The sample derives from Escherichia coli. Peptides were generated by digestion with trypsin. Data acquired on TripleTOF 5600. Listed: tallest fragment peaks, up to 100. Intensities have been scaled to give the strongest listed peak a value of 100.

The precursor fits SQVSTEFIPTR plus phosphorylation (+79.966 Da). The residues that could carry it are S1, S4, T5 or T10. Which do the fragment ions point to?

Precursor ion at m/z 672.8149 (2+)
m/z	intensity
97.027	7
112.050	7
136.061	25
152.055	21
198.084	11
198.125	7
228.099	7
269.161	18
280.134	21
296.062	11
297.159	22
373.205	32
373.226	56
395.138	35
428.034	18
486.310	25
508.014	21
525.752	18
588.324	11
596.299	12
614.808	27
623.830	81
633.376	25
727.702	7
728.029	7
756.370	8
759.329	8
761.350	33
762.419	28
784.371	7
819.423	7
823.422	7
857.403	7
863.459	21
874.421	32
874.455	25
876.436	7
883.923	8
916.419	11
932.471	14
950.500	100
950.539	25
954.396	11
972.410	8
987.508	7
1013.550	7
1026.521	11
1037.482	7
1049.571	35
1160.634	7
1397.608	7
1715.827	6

Site: S1. Peptide: S[Phospho]QVSTEFIPTR. Ion(s) b3 at 395.138, y8 at 950.500 and y9 at 1049.571: match for S1, no match for S4. For b3 at 395.138, y8 at 950.500 and y9 at 1049.571, S1 gives a match and placement on T5 gives none. y3 at 373.226, b3 at 395.138 and y8 at 950.500 can be explained by S1 but not by T10.

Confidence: confident
Explained peaks: b2-H3PO4 (198.084); b2 (296.062); b3-H3PO4 (297.159); y6-NH3^2+ (373.205); y3 (373.226); b3 (395.138); y4 (486.310); p-H3PO4^2+ (623.830); y5 (633.376); b7-H3PO4 (761.350); y6 (762.419); y7 (863.459); b8-H3PO4 (874.421); y8-H2O (932.471); y8 (950.500); b8-H2O (954.396); b8 (972.410); y9 (1049.571)